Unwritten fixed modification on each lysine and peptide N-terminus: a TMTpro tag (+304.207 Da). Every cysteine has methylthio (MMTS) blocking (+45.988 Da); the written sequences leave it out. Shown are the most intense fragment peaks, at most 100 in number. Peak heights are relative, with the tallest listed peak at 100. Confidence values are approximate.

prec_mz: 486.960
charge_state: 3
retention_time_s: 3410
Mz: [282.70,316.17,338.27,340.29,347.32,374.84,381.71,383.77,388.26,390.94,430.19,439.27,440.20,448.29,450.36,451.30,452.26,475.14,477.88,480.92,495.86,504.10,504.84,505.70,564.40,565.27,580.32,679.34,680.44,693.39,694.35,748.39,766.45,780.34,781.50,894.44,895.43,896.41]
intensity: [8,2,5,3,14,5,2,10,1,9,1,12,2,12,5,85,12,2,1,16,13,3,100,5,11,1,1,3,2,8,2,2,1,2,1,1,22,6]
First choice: TSSISDLK (99%)
Theoretical neutral mass: 1457.8587 Da
Backbone bonds with an ion: 5 of 7
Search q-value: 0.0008
Source protein: ALK tyrosine kinase receptor (ALK, Q9UM73)
Position in protein: 1102-1109
Protein's organism: Homo sapiens
Measured neutral mass: 1457.858 Da
Residues whose order the peaks leave open: T1-S3
Fragment annotation:
y(2)++	282.70
b(4)-H2O++	338.27
y(3)++	340.29
b(4)++	347.32
y(4)-H2O++	374.84
y(4)++	383.77
b(5)++	390.94
b(6)-H2O++	439.27
b(6)++	448.29
y(1)	451.30
y(1) iso1	452.26
prec-H2O+++	480.92
b(7)-H2O++	495.86
b(7)++	504.84
y(2)	564.40
y(2) iso1	565.27
b(3)	580.32
y(3)	679.34
y(3) iso1	680.44
b(4)	693.39
b(4) iso1	694.35
y(4)	766.45
b(5)	780.34
b(5) iso1	781.50
b(6)	895.43
b(6) iso1	896.41

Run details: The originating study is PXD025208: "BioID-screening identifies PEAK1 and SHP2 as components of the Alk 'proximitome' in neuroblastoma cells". Sample from Homo sapiens. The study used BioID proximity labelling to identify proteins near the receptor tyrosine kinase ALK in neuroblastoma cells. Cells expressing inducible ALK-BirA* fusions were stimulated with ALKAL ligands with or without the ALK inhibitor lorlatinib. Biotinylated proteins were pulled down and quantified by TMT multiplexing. Experimental condition: strain: neuroblastoma cell line expressing inducible ALK-BirA*; material: cells; extract: streptavidin pull-down of biotinylated proteins. Cleavage enzyme: trypsin. Run on Orbitrap Fusion Lumos, fragmented with CID. Fragment m/z values are accurate only to about 0.5.